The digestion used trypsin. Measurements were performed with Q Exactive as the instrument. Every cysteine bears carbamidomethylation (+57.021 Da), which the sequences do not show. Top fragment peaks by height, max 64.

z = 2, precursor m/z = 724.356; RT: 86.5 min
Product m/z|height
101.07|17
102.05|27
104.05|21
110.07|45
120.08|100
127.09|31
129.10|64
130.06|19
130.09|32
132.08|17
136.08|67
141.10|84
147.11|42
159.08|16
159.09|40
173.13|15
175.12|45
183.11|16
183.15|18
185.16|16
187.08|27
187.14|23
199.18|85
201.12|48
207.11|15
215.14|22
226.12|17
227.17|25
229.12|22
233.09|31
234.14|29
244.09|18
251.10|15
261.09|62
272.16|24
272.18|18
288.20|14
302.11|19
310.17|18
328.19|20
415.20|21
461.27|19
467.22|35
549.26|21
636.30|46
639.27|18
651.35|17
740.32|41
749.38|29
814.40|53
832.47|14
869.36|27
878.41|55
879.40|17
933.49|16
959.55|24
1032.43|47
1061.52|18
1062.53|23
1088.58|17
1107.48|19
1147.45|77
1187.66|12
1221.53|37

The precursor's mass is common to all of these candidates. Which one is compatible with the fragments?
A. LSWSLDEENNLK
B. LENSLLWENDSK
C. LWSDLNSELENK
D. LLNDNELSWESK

Option D.

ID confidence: near certain, 99%
Peak labels:
m/z 102.05: E immonium
m/z 129.10: y(1)-H2O
m/z 130.09: y(1)-NH3
m/z 147.11: y(1)
m/z 159.09: W immonium
m/z 199.18: a(2)
m/z 227.17: b(2)
m/z 234.14: y(2)
m/z 549.26: y(4)
m/z 636.30: y(5)
m/z 749.38: y(6)
m/z 878.41: y(7)
m/z 1107.48: y(9)
m/z 1221.53: y(10)